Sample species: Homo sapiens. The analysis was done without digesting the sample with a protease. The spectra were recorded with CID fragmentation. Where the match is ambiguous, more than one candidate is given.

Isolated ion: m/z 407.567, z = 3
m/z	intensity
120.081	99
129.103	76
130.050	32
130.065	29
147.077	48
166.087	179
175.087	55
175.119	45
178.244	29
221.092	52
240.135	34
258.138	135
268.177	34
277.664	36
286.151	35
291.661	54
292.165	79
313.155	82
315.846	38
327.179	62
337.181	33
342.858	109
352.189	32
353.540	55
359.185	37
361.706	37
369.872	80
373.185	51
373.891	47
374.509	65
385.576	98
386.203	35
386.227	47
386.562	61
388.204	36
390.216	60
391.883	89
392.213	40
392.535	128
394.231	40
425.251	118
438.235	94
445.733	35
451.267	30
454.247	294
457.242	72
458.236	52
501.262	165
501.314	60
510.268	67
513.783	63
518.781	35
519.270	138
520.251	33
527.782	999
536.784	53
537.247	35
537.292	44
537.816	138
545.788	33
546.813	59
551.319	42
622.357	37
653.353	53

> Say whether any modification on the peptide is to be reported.
Nope.

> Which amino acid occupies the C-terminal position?
Q, glutamine.

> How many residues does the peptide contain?
9 residues in total.

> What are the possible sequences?
KRWQAIYKQ (0.98)

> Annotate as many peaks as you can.
147.077 = y1, 438.235 = y3, 551.319 = y4, 622.357 = y5, 537.816 = b8^2, 130.050 = y1-NH3, 268.177 = b2-NH3, 291.661 = b4-NH3^2, 653.353 = b5-NH3, 327.179 = b5-NH3^2

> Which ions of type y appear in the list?
y1, y3, y4 and y5.

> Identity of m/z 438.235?
m/z 438.235 represents y3, namely the last 3 residues (YKQ), charge 1+.

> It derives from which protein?
Calpain small subunit 1 (CAPNS1, P04632), residues 172 to 180.

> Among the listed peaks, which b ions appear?
b8.